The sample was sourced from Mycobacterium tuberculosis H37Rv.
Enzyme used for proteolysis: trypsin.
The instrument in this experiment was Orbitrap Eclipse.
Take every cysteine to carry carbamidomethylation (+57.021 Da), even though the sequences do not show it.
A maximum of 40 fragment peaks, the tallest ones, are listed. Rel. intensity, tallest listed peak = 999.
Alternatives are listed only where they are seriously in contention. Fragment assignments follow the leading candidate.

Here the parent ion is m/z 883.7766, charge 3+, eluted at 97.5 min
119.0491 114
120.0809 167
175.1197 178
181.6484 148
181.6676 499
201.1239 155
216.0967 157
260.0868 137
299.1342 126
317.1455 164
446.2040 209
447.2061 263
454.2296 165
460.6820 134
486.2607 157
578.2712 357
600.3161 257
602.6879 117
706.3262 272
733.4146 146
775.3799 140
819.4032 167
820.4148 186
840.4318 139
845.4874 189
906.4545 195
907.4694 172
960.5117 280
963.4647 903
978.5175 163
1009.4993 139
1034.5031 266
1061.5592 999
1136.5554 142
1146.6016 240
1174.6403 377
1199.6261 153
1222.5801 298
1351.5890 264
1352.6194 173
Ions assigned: [(175.1197, "y1 +R"), (578.2712, "y4 +GQW(diox)"), (706.3262, "y5 +Q"), (819.4032, "y6 +L"), (906.4545, "y7 +S"), (963.4647, "y8 +G"), (1034.5031, "y9 +A"), (1222.5801, "y11 +ST"), (201.1239, "b2 +IS"), (486.2607, "b5 +GDL"), (1199.6261, "b11"), (600.3161, "b11²⁺"), (216.0967, "internal-AGS"), (260.0868, "internal-SGD"), (317.1455, "internal-STAG")]
Proposed peptides:
1) ISGDLKTQIDQVESTAGSLQGQW(diox)R - 40%
Precursor neutral mass: 2648.308 Da